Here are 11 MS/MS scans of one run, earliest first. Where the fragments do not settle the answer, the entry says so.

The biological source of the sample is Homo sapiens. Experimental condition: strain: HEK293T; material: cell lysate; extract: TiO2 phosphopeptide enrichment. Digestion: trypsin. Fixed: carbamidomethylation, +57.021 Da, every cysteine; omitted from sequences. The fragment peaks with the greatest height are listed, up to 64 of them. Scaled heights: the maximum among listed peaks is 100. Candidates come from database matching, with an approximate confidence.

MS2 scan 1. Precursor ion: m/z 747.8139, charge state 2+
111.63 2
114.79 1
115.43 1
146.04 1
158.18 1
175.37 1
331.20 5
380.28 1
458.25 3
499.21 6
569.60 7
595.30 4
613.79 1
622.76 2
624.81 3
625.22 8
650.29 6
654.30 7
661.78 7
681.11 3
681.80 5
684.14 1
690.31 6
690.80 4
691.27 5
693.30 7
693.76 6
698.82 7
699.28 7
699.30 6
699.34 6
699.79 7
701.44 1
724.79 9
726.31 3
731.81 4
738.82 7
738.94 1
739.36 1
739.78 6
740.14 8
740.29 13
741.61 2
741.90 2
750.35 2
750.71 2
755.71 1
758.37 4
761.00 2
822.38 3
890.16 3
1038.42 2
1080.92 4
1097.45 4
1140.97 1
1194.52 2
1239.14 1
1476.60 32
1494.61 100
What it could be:
* GNEPGSDRSPS[Phospho]PSK [less likely, 30%]
* GNEPGSDRS[Phospho]PSPSK [less likely, 25%]
* GNEPGS[Phospho]DRSPSPSK [less likely, 5%]
Ion assignments (top candidate):
331.20  y3
1097.45  y10
1194.52  y11
698.82  p-H3PO4++
738.82  p-H2O++
1494.61  p

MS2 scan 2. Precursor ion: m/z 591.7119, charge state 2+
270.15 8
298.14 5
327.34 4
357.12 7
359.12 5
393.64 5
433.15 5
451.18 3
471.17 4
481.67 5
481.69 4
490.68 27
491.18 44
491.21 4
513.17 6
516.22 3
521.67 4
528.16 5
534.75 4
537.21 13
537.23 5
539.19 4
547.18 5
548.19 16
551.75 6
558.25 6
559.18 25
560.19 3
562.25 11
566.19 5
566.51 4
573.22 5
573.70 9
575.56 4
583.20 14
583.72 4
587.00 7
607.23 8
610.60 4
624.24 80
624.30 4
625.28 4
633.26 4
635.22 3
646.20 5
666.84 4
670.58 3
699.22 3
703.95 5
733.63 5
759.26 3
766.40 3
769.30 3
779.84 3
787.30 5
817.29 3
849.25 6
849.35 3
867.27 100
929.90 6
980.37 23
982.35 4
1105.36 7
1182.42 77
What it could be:
* SDLY[Phospho]SSCDR [almost certain, 99%]
Ion assignments:
537.21  y4
624.24  y5
867.27  y6
490.68  y7++
548.19  y8++
559.18  b4
433.15  y3-NH3
849.25  y6-H2O
481.67  y7-H2O++
539.19  y8-H2O++
298.14  b3-H2O
583.20  p-NH3++
1182.42  p
357.12  int LY[Phospho]

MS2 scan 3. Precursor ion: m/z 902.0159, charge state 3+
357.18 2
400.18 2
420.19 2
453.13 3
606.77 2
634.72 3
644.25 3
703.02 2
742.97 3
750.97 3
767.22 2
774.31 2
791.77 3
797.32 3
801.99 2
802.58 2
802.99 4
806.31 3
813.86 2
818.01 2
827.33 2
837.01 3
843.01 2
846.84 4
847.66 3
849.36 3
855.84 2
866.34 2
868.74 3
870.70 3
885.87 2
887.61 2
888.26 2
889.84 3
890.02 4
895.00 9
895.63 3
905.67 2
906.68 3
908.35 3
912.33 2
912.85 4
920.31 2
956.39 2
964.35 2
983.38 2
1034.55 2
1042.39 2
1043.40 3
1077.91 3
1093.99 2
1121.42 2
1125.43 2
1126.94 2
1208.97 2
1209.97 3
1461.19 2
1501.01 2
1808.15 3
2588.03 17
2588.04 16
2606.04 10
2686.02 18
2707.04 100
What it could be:
* LSSS[Phospho]PPSGSGGGGGASSSSHCSGESQCR [more likely than not, 65%]
* LSSSPPS[Phospho]GSGGGGGASSSSHCSGESQCR [less likely, 10%]
* LSS[Phospho]SPPSGSGGGGGASSSSHCSGESQCR [less likely, 5%]
Ion assignments (top candidate):
983.38  y8
827.33  y16++
855.84  y17++
912.85  y19++
956.39  y20++
1125.43  y24++
1208.97  y25++
1077.91  b24++
1121.42  b25++
806.31  y7-NH3
846.84  y17-H2O++
357.18  b4-H3PO4

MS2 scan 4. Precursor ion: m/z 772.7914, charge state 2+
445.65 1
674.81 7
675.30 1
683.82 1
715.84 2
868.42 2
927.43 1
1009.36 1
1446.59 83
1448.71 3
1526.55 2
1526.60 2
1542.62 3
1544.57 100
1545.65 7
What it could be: unidentified

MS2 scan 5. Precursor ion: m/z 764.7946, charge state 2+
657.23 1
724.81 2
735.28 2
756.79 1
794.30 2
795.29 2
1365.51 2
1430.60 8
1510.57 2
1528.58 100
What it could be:
* GAY[Phospho]REHPY[Phospho]GRY [less likely, 30%]
* GAY[Phospho]REHPYGRY[Phospho] [less likely, 25%]
Ion assignments (top candidate):
735.28  y5
657.23  b5
794.30  b6
1528.58  p

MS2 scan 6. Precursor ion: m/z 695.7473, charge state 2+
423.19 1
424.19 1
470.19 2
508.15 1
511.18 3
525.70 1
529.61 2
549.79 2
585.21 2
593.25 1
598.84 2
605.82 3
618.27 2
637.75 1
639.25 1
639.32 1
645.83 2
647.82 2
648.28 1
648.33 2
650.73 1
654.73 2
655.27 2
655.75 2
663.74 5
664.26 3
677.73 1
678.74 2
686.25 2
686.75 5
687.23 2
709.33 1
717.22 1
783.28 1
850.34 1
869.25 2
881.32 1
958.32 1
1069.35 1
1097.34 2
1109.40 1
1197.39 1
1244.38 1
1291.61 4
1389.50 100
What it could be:
* HDEEDY[Phospho]VEM[Oxidation]K [highly likely, 90%]
Ion assignments:
423.19  y3
511.18  b4
1097.34  b8
1244.38  b9
1069.35  a8
663.74  p-CH4SO++
686.75  p-H2O++
687.23  p-NH3++

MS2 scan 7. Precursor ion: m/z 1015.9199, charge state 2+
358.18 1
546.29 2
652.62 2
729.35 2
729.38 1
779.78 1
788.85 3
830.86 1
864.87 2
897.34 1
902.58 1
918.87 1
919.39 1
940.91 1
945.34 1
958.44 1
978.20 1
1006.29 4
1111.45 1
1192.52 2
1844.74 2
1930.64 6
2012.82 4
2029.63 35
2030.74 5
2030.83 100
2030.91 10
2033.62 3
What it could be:
* SVST[Phospho]PSEAGSQDSGDGAVGSR [about even, 60%]
* SVS[Phospho]TPSEAGSQDSGDGAVGSR [less likely, 25%]
* S[Phospho]VSTPSEAGSQDSGDGAVGSR [less likely, 5%]
Ion assignments (top candidate):
1192.52  y13
788.85  y17++
1844.74  y19
1111.45  b11
2030.83  p

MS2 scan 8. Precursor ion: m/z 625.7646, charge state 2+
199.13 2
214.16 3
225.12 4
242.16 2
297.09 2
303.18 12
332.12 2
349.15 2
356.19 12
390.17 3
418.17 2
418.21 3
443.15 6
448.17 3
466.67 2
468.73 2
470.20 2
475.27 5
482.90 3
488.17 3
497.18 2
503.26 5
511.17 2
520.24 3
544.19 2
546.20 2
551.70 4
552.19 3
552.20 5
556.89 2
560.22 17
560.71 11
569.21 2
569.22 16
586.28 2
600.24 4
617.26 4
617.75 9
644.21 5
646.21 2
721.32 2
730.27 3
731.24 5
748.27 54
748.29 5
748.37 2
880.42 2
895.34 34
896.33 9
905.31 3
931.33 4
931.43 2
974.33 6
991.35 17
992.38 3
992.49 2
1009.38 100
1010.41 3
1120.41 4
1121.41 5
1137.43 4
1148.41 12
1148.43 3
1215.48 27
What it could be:
* LQNFSY[Phospho]DQR [almost certain, 99%]
Ion assignments:
303.18  y2
418.21  y3
748.27  y5
895.34  y6
448.17  y6++
1009.38  y7
1137.43  y8
569.22  y8++
356.19  b3
503.26  b4
644.21  y4-NH3
730.27  y5-H2O
731.24  y5-NH3
991.35  y7-H2O
1120.41  y8-NH3
560.22  y8-H2O++
560.71  y8-NH3++
225.12  b2-NH3
931.33  b7-NH3
214.16  a2
475.27  a4
617.26  p-NH3++
349.15  int NFS
390.17  int QNF
1121.41  y8-NH3 M+1

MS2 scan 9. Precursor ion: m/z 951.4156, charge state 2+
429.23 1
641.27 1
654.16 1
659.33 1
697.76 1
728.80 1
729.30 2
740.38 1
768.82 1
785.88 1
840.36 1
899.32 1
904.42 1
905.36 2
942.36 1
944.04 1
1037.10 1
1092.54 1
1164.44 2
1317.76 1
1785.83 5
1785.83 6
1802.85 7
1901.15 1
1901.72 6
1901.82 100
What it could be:
* AAGMSS[Phospho]PGAQSHPEELPR [about even, 50%]
* AAGMS[Phospho]SPGAQSHPEELPR [about even, 40%]
Ion assignments (top candidate):
740.38  y6
1092.54  y9
659.33  y12++
641.27  b8-H3PO4
840.36  b10-H3PO4
1901.82  p

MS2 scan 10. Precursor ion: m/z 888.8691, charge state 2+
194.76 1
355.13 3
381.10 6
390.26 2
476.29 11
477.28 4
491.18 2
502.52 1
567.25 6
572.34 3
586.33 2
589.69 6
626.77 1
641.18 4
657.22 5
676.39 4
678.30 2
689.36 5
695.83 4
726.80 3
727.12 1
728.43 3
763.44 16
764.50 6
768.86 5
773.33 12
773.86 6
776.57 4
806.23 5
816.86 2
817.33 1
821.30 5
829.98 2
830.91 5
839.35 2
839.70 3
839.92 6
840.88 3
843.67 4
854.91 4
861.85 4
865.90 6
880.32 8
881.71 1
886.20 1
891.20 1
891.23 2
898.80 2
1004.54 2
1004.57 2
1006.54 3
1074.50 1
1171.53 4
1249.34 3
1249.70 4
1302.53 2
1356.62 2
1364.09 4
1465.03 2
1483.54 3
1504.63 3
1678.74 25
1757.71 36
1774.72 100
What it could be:
* GSSGDSDS[Phospho]PGSSSLSLTR [almost certain, 98%]
Ion assignments:
476.29  y4
676.39  y6
763.44  y7
1004.54  y10
1171.53  y11
773.33  y15++
491.18  b6
572.34  y5-NH3
678.30  y13-H2O++
695.83  y14-H3PO4++
1483.54  b16-H2O
1504.63  b17-H3PO4

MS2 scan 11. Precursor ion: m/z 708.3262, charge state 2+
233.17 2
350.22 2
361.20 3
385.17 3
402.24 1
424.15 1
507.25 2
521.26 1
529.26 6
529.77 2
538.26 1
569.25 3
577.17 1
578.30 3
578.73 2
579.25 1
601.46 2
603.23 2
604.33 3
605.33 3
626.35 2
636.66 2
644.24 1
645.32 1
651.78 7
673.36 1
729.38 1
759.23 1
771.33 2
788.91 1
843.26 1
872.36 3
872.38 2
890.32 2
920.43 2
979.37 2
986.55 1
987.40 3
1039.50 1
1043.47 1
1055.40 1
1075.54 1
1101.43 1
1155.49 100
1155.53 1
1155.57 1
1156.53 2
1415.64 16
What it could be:
* LFPADTS[Phospho]PSTATK [highly likely, 95%]
Ion assignments:
604.33  y6
771.33  y7
872.38  y8
987.40  y9
1155.49  y11
651.78  y12++
645.32  b6
402.24  y4-H2O
673.36  y7-H3PO4
529.26  y11-H3PO4++
569.25  y11-H2O++
233.17  a2
1415.64  p
385.17  int PADT